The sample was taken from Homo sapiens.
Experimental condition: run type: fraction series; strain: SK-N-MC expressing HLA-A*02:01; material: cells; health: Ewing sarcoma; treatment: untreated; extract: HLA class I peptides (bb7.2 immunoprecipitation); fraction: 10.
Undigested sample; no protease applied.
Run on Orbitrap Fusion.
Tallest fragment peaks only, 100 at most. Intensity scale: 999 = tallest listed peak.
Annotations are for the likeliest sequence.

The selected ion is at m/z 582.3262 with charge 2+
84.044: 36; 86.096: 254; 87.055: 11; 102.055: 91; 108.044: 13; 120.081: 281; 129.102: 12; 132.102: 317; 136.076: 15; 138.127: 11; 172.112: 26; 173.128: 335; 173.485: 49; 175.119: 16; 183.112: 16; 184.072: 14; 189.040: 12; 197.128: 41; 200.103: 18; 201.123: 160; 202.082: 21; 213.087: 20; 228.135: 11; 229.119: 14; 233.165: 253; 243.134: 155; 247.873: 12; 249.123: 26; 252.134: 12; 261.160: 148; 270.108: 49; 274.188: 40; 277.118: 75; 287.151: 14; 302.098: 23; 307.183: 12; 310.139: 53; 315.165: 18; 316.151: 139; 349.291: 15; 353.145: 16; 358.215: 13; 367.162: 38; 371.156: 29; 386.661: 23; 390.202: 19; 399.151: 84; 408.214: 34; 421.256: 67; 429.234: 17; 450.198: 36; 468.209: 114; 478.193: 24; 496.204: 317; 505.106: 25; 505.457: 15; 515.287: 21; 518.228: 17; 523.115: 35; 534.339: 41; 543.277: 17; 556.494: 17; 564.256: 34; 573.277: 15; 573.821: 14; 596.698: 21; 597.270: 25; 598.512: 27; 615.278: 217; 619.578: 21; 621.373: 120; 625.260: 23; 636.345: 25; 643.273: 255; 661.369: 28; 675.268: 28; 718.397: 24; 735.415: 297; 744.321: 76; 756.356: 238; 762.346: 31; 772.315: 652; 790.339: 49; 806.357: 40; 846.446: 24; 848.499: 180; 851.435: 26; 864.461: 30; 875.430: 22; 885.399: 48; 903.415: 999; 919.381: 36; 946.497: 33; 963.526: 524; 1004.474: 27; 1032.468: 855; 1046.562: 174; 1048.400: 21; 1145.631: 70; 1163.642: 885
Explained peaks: 274.19 y(2) +RV, 421.26 y(3) +F, 534.34 y(4) +I, 621.37 y(5) +S, 735.42 y(6) +N, 848.50 y(7) +L, 963.53 y(8) +D, 201.12 b(2) +SL, 316.15 b(3) +D, 429.23 b(4) +L, 543.28 b(5) +N, 1046.56 b(9), 946.50 y(8)-NH3, 183.11 b(2)-H2O, 173.13 a(2), 1163.64 precursor, 315.17 internal LNS, 86.10 Imm-L/I, 87.06 Imm-N, 120.08 Imm-F
Proposed sequence: SLDLNSIFRV
Certainty: almost certain, 99%
Chemical formula: C52H86N14O16; Precursor error: +2.8 ppm; Matched intensity: 36%; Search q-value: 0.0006; Source protein: Zinc finger protein 112 (ZNF112, Q9UJU3); Precursor neutral mass: 1162.638 Da